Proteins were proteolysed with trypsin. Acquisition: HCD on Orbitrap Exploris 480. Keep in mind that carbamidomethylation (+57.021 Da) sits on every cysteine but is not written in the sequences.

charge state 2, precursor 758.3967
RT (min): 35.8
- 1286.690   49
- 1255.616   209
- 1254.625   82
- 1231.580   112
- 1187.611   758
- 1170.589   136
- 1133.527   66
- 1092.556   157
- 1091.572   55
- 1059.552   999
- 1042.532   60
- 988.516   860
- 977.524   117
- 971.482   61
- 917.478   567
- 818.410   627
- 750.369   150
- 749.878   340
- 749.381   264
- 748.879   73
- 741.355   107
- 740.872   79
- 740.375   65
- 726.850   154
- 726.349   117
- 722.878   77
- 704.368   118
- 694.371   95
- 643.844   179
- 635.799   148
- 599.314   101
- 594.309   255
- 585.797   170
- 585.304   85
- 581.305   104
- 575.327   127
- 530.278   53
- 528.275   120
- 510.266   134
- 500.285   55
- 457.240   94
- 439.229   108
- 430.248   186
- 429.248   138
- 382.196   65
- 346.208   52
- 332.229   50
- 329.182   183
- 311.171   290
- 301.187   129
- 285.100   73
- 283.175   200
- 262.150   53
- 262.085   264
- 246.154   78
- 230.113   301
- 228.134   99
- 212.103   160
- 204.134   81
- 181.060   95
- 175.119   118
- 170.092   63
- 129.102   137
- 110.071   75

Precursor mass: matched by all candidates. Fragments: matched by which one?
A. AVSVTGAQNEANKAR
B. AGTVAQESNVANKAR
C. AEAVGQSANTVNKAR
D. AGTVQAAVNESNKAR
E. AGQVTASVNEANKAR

Select D (AGTVQAAVNESNKAR). Matching the b and y ions to the spectrum gives 3 for A, 13 for B, 3 for C, 20 for D and 9 for E.

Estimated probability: 99%
Fragment ions: 175.119 -> y1, 246.154 -> y2, 575.327 -> y5, 704.368 -> y6, 818.410 -> y7, 917.478 -> y8, 988.516 -> y9, 1059.552 -> y10, 530.278 -> y10^2, 1187.611 -> y11, 594.309 -> y11^2, 1286.690 -> y12, 643.844 -> y12^2, 694.371 -> y13^2, 722.878 -> y14^2, 230.113 -> b3, 329.182 -> b4, 457.240 -> b5, 528.275 -> b6, 599.314 -> b7, 971.482 -> y9-17, 1042.532 -> y10-17, 1170.589 -> y11-17, 585.304 -> y11-18^2, 585.797 -> y11-17^2, 212.103 -> b3-18, 311.171 -> b4-18, 439.229 -> b5-18, 510.266 -> b6-18, 581.305 -> b7-18, 301.187 -> a4, 429.248 -> a5, 500.285 -> a6, 749.878 -> precursor-17^2, 228.134 -> internal-VQ